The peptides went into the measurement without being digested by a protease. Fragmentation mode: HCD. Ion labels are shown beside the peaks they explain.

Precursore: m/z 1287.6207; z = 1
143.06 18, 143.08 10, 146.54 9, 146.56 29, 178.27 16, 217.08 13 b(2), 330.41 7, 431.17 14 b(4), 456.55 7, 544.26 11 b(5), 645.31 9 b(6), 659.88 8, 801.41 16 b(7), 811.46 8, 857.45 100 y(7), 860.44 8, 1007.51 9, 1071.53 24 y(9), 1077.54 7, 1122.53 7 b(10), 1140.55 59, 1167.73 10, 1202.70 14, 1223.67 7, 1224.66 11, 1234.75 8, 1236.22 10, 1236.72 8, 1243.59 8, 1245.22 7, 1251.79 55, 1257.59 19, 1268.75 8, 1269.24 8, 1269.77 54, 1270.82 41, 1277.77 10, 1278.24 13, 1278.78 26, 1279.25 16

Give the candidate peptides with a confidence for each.
SEVDLTRSFSF, high, 99%

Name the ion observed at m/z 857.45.
That's y(7) at m/z 857.45, in other words the last 7 residues (LTRSFSF), charge 1+.

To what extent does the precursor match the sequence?
The m/z calculates to 1287.6216, so the error is -0.7 ppm.

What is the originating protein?
GMP reductase 2 (GMPR2, Q9P2T1), residues 28 to 38.